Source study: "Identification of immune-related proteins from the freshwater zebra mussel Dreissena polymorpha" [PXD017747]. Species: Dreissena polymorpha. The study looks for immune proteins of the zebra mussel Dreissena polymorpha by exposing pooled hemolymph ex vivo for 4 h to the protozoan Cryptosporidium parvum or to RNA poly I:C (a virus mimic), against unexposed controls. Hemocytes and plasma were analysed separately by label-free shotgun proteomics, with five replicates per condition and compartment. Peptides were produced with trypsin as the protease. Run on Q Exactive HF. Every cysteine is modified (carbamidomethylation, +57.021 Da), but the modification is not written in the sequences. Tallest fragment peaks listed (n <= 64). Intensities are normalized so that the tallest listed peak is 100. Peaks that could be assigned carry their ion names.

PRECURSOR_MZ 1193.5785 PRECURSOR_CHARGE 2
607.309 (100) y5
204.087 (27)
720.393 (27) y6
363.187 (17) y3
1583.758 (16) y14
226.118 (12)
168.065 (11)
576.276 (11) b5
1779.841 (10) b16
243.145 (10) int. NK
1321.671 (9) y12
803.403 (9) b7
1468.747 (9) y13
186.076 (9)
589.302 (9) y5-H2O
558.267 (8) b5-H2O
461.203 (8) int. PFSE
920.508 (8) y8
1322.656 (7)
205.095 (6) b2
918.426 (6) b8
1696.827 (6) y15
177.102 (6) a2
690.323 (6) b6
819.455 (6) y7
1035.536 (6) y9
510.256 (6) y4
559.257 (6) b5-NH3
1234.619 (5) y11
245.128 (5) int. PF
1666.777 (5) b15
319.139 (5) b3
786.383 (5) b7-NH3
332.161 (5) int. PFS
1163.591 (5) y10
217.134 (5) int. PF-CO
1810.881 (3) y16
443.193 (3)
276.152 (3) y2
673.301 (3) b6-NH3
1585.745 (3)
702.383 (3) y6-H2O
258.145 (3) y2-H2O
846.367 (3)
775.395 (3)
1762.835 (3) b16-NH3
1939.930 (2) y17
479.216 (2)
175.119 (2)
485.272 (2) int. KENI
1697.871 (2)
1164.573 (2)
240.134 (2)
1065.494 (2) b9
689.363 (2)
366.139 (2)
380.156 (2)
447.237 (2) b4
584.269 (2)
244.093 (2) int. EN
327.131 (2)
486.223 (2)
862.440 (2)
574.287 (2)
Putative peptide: GFNKENIDFSAQDTVLPFSEK
Probability: 0.99
PTMs: none; Elemental formula: C107H160N26O36; Theoretical neutral mass: 2385.1489 Da; Intensity explained: 78%; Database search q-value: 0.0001; From protein: Uncharacterized protein (DPMN_108189, A0A9D4QKP6); Order not fixed by the main ion series: G1-F2, E20-K21